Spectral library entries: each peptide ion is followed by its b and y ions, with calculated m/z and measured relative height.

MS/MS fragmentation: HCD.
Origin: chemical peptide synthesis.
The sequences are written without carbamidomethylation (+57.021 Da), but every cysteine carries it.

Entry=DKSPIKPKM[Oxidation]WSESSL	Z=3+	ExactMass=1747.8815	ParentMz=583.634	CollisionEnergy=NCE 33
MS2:
[132.102,100] (y1), [219.134,86] (y2), [244.129,77] (b2), [306.166,9] (y3), [331.161,52] (b3), [335.200,1] (b6++)
[428.214,5] (b4), [435.209,1] (y4), [521.292,1] (b9++), [541.298,11] (b5), [604.803,2] (y10++), [614.331,2] (b10++)
[657.847,4] (b11++), [661.345,2] (y11++), [669.393,7] (b6), [709.871,7] (y12++), [722.369,6] (b12++), [753.387,8] (y13++)
[765.885,6] (b13++), [809.401,4] (b14++), [1080.503,4] (y9), [1208.598,1] (y10)
$$$$

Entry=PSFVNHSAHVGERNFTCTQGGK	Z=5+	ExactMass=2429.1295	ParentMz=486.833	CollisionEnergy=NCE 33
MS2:
[131.081,7] (y3++), [147.113,75] (y1), [185.092,43] (b2), [204.134,27] (y2), [245.635,5] (y5++), [261.156,100] (y3)
[325.650,5] (y6++), [326.491,17] (b9+++), [332.160,26] (b3), [341.669,6] (b6++), [376.174,5] (y7++), [385.185,9] (b7++)
[389.214,30] (y4), [420.704,12] (b8++), [431.229,11] (b4), [489.233,44] (b9++), [490.262,54] (y5), [511.583,22] (b14+++)
[530.920,17] (y14+++), [545.272,15] (b5), [560.606,19] (b15+++), [567.278,11] (b11++), [594.289,26] (b16+++), [629.296,34] (y17+++)
[649.301,8] (y11++), [650.293,37] (y6), [667.310,23] (y18+++), [677.812,88] (y12++), [700.333,22] (y19+++), [727.346,33] (y13++)
[751.340,9] (y7), [769.363,8] (b7), [795.876,10] (y14++), [840.400,20] (b8), [840.406,20] (b15++), [874.910,15] (y16++)
$$$$

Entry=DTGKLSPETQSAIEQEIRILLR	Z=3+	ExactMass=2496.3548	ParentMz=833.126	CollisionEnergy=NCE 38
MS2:
[175.119,35] (y1), [217.082,9] (b2), [288.203,4] (y2), [392.282,3] (y6++), [401.287,5] (y3), [402.198,9] (b4)
[514.371,5] (y4), [515.282,24] (b5), [520.832,8] (y8++), [529.262,1] (b10++), [602.314,11] (b6), [641.896,2] (y10++)
[670.472,1] (y5), [677.414,3] (y11++), [720.930,7] (y12++), [783.556,5] (y6), [784.960,6] (y13++), [828.410,1] (b8)
[835.483,24] (y14++), [900.005,9] (y15++), [948.531,100] (y16++), [992.047,87] (y17++), [1040.657,4] (y8), [1048.589,48] (y18++)
[1112.637,2] (y19++), [1141.147,3] (y20++), [1169.700,1] (y9)
$$$$

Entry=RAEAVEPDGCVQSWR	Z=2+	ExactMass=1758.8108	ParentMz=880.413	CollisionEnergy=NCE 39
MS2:
[175.119,100] (y1), [357.188,26] (b3), [361.198,11] (y2), [428.225,13] (b4), [448.230,15] (y3), [527.294,23] (b5)
[656.336,74] (b6), [868.416,51] (b8), [892.409,70] (y7), [925.437,18] (b9), [1085.468,11] (b10), [1104.489,27] (y9)
$$$$

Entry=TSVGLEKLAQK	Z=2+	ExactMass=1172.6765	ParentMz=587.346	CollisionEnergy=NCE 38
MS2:
[147.113,78] (y1), [189.087,85] (b2), [275.171,16] (y2), [345.177,18] (b4), [346.208,25] (y3), [443.771,42] (y8++)
[459.293,37] (y4), [493.306,30] (y9++), [536.822,19] (y10++), [716.430,40] (y6), [829.514,22] (y7), [886.536,100] (y8)
[985.604,27] (y9)
$$$$

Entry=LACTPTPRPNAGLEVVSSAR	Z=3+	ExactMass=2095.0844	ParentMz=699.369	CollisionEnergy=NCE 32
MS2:
[175.119,2] (y1), [185.128,9] (b2), [345.159,8] (b3), [420.220,3] (y4), [446.207,2] (b4), [519.289,5] (y5)
[600.323,3] (y12++), [618.357,5] (y6), [726.900,9] (y14++), [747.400,5] (y7), [777.423,4] (y15++), [825.950,100] (y16++)
[876.474,25] (y17++), [917.505,3] (y9), [956.489,17] (y18++), [988.542,1] (y10), [992.007,9] (y19++), [1102.585,1] (y11)
[1199.638,3] (y12)
$$$$

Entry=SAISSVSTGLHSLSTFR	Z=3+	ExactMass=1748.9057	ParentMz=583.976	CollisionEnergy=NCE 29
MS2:
[159.076,12] (b2), [175.119,3] (y1), [272.160,10] (b3), [322.187,1] (y2), [359.193,3] (b4), [423.235,1] (y3)
[424.225,5] (y7++), [446.225,1] (b5), [509.277,4] (y9++), [510.267,5] (y4), [559.801,7] (y10++), [603.317,33] (y11++)
[623.351,3] (y5), [632.325,1] (b7), [652.852,16] (y12++), [696.367,35] (y13++), [710.383,14] (y6), [739.884,100] (y14++)
[796.426,21] (y15++), [831.944,1] (y16++), [847.442,15] (y7), [960.526,3] (y8), [1017.548,7] (y9), [1118.595,4] (y10)
[1205.627,7] (y11)
$$$$

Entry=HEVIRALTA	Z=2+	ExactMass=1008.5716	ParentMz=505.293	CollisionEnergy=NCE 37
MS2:
[191.103,10] (y2), [267.109,46] (b2), [304.187,1] (y3), [318.185,7] (b5++), [353.703,7] (b6++), [366.177,8] (b3)
[410.245,8] (b7++), [460.769,5] (b8++), [479.261,2] (b4), [531.325,7] (y5), [635.362,2] (b5), [644.409,21] (y6)
[706.399,3] (b6), [743.477,85] (y7), [819.484,3] (b7), [872.520,100] (y8), [920.531,1] (b8)
$$$$

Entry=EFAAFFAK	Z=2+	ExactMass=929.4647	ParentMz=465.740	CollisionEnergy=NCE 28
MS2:
[147.113,16] (y1), [218.150,39] (y2), [256.647,3] (y4++), [277.118,10] (b2), [292.166,2] (y5++), [327.684,9] (y6++)
[348.155,3] (b3), [365.218,60] (y3), [419.193,1] (b4), [512.287,100] (y4), [583.324,78] (y5), [654.361,98] (y6)
[801.429,5] (y7)
$$$$

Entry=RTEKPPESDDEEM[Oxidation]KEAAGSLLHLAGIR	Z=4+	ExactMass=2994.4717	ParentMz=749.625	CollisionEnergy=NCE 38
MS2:
[175.119,39] (y1), [258.150,10] (b4++), [288.203,7] (y2), [306.677,24] (b5++), [333.706,63] (y6++), [345.224,22] (y3)
[355.203,8] (b6++), [387.199,28] (b3), [390.248,12] (y7++), [416.262,80] (y4), [419.725,18] (b7++), [463.241,9] (b8++)
[515.294,72] (b4), [518.817,6] (y10++), [520.754,15] (b9++), [529.346,92] (y5), [554.335,7] (y11++), [578.267,28] (b10++)
[589.854,10] (y12++), [612.346,7] (b5), [614.324,3] (y17+++), [642.789,18] (b11++), [653.958,5] (b17+++), [654.375,7] (y13++)
[666.405,100] (y6), [707.310,26] (b12++), [718.423,9] (y14++), [779.489,43] (y7), [780.828,12] (b13++), [838.442,10] (b7)
[892.573,14] (y8), [913.448,5] (y25+++), [925.474,5] (b8), [979.605,5] (y9), [1036.626,33] (y10), [1040.501,12] (b9)
[1107.663,22] (y11), [1155.528,14] (b10), [1178.700,26] (y12), [1284.570,7] (b11), [1307.743,9] (y13), [1413.613,8] (b12)
$$$$